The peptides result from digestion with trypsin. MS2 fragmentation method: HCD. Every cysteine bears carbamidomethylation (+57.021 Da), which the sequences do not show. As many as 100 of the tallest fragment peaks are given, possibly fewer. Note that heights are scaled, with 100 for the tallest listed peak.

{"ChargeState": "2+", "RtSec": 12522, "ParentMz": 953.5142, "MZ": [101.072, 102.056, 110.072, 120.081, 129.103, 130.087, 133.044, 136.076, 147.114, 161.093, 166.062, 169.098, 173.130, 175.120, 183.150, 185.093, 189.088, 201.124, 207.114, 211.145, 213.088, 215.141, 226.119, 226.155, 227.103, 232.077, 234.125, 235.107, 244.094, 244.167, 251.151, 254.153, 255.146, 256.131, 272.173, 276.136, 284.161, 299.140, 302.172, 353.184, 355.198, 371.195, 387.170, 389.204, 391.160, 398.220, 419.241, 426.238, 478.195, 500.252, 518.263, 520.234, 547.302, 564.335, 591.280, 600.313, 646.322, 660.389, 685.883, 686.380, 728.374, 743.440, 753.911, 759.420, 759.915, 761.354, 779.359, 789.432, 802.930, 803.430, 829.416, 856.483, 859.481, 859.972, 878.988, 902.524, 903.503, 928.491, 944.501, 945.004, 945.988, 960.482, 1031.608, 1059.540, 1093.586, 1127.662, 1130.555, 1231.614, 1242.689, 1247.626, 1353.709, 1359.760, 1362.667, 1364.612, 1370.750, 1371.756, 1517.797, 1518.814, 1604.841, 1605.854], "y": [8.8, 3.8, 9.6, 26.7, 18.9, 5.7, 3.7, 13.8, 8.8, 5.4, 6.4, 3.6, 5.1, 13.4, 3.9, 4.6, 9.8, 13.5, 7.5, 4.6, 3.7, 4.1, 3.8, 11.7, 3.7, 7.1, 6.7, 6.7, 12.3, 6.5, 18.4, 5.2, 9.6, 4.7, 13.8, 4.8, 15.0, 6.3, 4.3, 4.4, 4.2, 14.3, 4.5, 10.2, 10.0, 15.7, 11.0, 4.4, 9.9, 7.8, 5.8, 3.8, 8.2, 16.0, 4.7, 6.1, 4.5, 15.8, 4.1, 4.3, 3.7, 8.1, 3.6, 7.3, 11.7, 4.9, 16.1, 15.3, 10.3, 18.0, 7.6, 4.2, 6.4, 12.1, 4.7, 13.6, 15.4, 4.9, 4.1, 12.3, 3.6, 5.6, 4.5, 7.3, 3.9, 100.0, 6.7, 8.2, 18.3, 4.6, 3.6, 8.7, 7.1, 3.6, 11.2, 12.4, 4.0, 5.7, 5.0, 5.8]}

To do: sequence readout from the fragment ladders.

Given a precursor m/z of 953.5142 and a charge of 2+, the neutral mass equals 1905.014 Da.

For the y series, read from the C-terminus and start from water plus a proton (19.018):
y1 175.120: +156.102 = R
y2 272.173: +97.053 = P
y3 419.241: +147.068 = F
y4 547.302: +128.061 = Q
y5 660.389: +113.087 = L/I
y6 789.432: +129.043 = E
y7 902.524: +113.092 = L/I
y9 1127.662: +225.138 = a gap that fits K + P (order open)
y10 1242.689: +115.027 = D
y11 1370.750: +128.061 = Q
y13 1604.841: +234.091 = a gap that fits A + Y, or F + S (order open)
Spacing between the final y ion and MH+: 301.18 = a stretch that the mass alone does not identify

Beginning at a proton (1.007), read the b ions from the N-terminus:
b2 189.088: +188.081 = a gap that fits G + M, or S + T (order open)
b3 302.172: +113.084 = L/I
b4 389.204: +87.032 = S
b ion 779.359: +390.155 = a stretch that the mass alone does not identify

From b 389.204, y 1370.750 and the neutral mass: 147.07 = F

That gives [188.081]LSFQD[225.138]LELQFPR; these steps do not settle the rest. L is written for L/I.

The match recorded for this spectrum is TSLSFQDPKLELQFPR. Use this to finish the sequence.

188.081 = TS (calculated 188.080)
225.138 = PK (calculated 225.148)
Whole peptide: calculated 1905.000 Da, measured 1905.014.

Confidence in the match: very strong
Labelled peaks:
175.120 → y1+ +R
272.173 → y2+ +P
419.241 → y3+ +F
547.302 → y4+ +Q
660.389 → y5+ +L
789.432 → y6+ +E
902.524 → y7+ +L
1127.662 → y9+ +PK
564.335 → y9++
1242.689 → y10+ +D
1370.750 → y11+ +Q
685.883 → y11++
1517.797 → y12+ +F
759.420 → y12++
1604.841 → y13+ +S
802.930 → y13++
859.481 → y14++ +L
189.088 → b2+ +TS
302.172 → b3+ +L
389.204 → b4+ +S
779.359 → b7+ +FQD
255.146 → y2-NH3+
1353.709 → y11-NH3+
284.161 → b3-H2O+
371.195 → b4-H2O+
518.263 → b5-H2O+
646.322 → b6-H2O+
761.354 → b7-H2O+
161.093 → a2+
944.501 → p-H2O++
945.004 → p-NH3++
173.130 → int. SL-CO
185.093 → int. DP-CO
201.124 → int. SL
207.114 → int. SF-CO
213.088 → int. DP
226.155 → int. PK
235.107 → int. SF
244.094 → int. QD
276.136 → int. FQ
391.160 → int. FQD
478.195 → int. SFQD
101.072 → imm(Q)
102.056 → imm(E)
120.081 → imm(F)
686.380 → y11++ 13C
759.915 → y12++ 13C
803.430 → y13++ 13C
1371.756 → y11+ 13C
1605.854 → y13+ 13C